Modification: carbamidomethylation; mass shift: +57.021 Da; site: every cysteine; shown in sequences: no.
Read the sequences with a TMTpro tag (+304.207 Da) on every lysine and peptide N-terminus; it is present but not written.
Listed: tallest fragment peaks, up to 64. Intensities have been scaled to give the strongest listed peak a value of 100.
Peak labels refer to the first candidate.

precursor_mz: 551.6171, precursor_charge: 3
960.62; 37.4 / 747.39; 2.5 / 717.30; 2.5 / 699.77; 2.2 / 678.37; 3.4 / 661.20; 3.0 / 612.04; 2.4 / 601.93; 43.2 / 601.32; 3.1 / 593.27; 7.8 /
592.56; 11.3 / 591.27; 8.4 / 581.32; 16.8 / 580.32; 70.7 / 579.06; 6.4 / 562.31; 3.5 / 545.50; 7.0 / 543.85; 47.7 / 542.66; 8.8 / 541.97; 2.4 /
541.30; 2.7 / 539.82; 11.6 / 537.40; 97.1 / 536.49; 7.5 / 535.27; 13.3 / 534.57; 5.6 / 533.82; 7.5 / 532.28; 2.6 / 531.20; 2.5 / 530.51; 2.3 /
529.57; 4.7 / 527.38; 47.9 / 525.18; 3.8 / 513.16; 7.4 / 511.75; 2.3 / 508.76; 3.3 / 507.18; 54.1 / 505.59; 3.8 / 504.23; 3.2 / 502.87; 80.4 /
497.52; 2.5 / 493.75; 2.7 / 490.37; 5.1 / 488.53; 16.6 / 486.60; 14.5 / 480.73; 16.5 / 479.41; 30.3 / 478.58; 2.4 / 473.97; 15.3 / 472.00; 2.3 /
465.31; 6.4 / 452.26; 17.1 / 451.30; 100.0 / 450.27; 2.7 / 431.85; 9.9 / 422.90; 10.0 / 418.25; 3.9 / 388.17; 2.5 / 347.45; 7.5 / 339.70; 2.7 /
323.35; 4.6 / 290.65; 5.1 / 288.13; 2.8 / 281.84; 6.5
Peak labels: y1 +K = 451.30; y2 +E = 580.32; b2 +AN = 490.37; b3 +T = 591.27; b4 +S = 678.37; b6 +S[Phospho]D = 960.62; b6(2+) = 480.73; b7(2+) +L = 537.40; b8(2+) +E = 601.93; y2-H2O = 562.31; b5-H3PO4 = 747.39; b6-H3PO4(2+) = 431.85; y5(2+) or b7-H3PO4(2+) = 488.53; y1 isotope = 452.26; y2 isotope = 581.32
Top candidate: ANTSS[Phospho]DLEK (prob. 85%); or ANTS[Phospho]SDLEK (prob. 10%)
Molecular formula: C54[13C]14H116N13[15N]4O27P
Theoretical neutral mass: 1651.8315 Da
Precursor mass error: -1.2 ppm
Intensity explained: 47%
Cleavages seen: 6 of 8
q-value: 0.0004
Protein match: E3 SUMO-protein ligase RanBP2 (Ranbp2, Q9ERU9)
Neutral mass: 1651.829 Da

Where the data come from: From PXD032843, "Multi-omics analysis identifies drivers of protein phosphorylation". Source organism: Mus musculus. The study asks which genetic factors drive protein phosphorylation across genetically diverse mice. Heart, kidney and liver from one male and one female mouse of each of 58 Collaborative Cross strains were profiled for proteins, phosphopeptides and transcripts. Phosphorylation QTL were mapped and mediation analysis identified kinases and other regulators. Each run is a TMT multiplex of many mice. Sample details: strain: Collaborative Cross strains (mixed in multiplex); material: kidney; treatment: fasted 6 hours; extract: Fe-NTA phosphopeptide enrichment; multiplexed samples: male and female mice of 58 Collaborative Cross strains plus pooled reference. The digestion used trypsin. Note that fragmentation was by CID. Expect fragment mass errors of up to 0.5 m/z.